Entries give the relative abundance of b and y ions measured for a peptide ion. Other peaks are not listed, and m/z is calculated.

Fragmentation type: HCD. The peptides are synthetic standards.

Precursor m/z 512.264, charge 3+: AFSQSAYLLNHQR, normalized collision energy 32
175.119 25 y1
219.113 97 b2
220.622 7 y3(2+)
277.643 8 y4(2+)
303.178 44 y2
306.145 12 b3
334.185 15 y5(2+)
390.727 29 y6(2+)
440.236 47 y3
472.259 44 y7(2+)
507.778 32 y8(2+)
521.235 3 b5
551.294 88 y9(2+)
554.279 100 y4
615.323 13 y10(2+)
658.839 73 y11(2+)
667.363 96 y5
732.373 5 y12(2+)
780.448 65 y6
943.511 53 y7
1014.548 28 y8
1101.580 56 y9

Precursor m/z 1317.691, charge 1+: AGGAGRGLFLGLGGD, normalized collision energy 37
129.066 12 b2
134.045 9 y1
186.087 37 b3
248.088 31 y3
257.124 38 b4
314.146 37 b5
361.172 12 y4
418.193 15 y5
470.247 100 b6
527.268 25 b7
640.353 22 b8
678.346 14 y7
787.421 23 b9
957.526 22 b11
1127.632 14 b13
1184.653 26 b14

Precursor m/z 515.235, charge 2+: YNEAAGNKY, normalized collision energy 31
182.081 23 y1
276.642 2 y5(2+)
278.114 100 b2
310.176 28 y2
407.156 35 b3
424.219 13 y3
433.704 4 y8(2+)
478.193 8 b4
481.241 46 y4
549.230 4 b5
552.278 75 y5
623.315 61 y6
752.357 62 y7
848.390 2 b8
866.400 38 y8

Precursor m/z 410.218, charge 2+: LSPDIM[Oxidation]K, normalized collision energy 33
147.113 8 y1
201.123 39 b2
294.148 34 y2
298.176 4 b3
310.160 100 y5(2+)
353.676 4 y6(2+)
407.232 29 y3
413.203 3 b4
522.259 34 y4
619.312 62 y5
706.344 13 y6

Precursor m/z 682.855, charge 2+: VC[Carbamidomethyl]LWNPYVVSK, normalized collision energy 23
147.113 4 y1
234.145 19 y2
260.106 79 b2
333.213 19 y3
373.190 44 b3
432.282 4 y4
553.306 77 y9(2+)
559.270 17 b4
633.321 25 y10(2+)
673.313 15 b5
692.398 42 y6
806.441 45 y7
933.429 3 b7
992.520 59 y8
1032.497 7 b8
1105.604 100 y9
1131.566 7 b9
1218.598 2 b10
1265.635 3 y10

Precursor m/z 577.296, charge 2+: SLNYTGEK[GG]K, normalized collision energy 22
147.113 5 y1
201.123 39 b2
315.166 37 b3
389.251 13 y2
477.238 77 y7(2+)
478.230 18 b4
533.780 5 y8(2+)
575.315 47 y4
579.277 15 b5
676.362 75 y5
765.341 7 b7
839.426 57 y6
953.469 100 y7
1007.479 6 b8